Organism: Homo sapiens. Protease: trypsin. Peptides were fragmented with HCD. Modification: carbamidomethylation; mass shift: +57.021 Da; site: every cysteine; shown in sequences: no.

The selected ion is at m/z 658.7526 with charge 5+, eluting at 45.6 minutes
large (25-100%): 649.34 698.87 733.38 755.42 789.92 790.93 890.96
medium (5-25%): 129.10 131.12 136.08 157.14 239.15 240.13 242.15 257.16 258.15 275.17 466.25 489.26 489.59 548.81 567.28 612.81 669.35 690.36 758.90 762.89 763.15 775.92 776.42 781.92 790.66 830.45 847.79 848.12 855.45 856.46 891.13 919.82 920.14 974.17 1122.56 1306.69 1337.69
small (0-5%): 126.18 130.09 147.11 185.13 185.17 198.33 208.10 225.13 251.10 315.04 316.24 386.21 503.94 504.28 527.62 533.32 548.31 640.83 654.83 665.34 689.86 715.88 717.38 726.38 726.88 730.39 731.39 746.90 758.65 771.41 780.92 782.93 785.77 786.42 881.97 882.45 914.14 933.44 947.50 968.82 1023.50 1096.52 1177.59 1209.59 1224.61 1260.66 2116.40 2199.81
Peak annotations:
| m/z | ion |
|---|---|
| 129.10 | y1-H2O+ |
| 130.09 | y1-NH3+ |
| 136.08 | immonium Y |
| 147.11 | y1+ |
| 157.14 | int AI-CO |
| 185.13 | int AI |
| 225.13 | b2-NH3+ |
| 242.15 | b2+ |
| 251.10 | int YS |
| 257.16 | y2-H2O+ |
| 258.15 | y2-NH3+ |
| 275.17 | y2+ |
| 386.21 | y3-H2O+ |
| 466.25 | y11+++ |
| 489.26 | b12+++ |
| 503.94 | y12+++ |
| 504.28 | y12+++ iso1 |
| 527.62 | y13+++ |
| 533.32 | b4+ |
| 548.31 | y8++ |
| 548.81 | y8++ iso1 |
| 567.28 | y4+ |
| 649.34 | y10++ |
| 689.86 | y11-H2O++ |
| 690.36 | y11-NH3++ |
| 698.87 | y11++ |
| 733.38 | b12++ |
| 746.90 | y12-NH3++ |
| 755.42 | y12++ |
| 780.92 | b13-H2O++ |
| 781.92 | y13-H2O++ |
| 785.77 | y19+++ |
| 789.92 | b13++ |
| 790.93 | y13++ |
| 847.79 | y21+++ |
| 848.12 | y21+++ iso1 |
| 855.45 | b14++ |
| 856.46 | y14++ |
| 882.45 | b15-NH3++ |
| 890.96 | b15++ |
| 919.82 | y23+++ |
| 947.50 | b16++ |
| 974.17 | y24+++ |
ID: IQKYSEGEIRFNLMAIVSDRKMIYEQK [99%]
Monoisotopic mass: 3288.6999 Da; Precursor mass error: +8.1 ppm; Share of listed intensity explained: 71%; Cleavages seen: 15 of 26; Organism: Homo sapiens; Precursor neutral mass: 3288.727 Da; Order taken from the database: I1-Q2, S5-E6, G7-E8, I9-N12, S18-D19, R20-I23, Y24-E25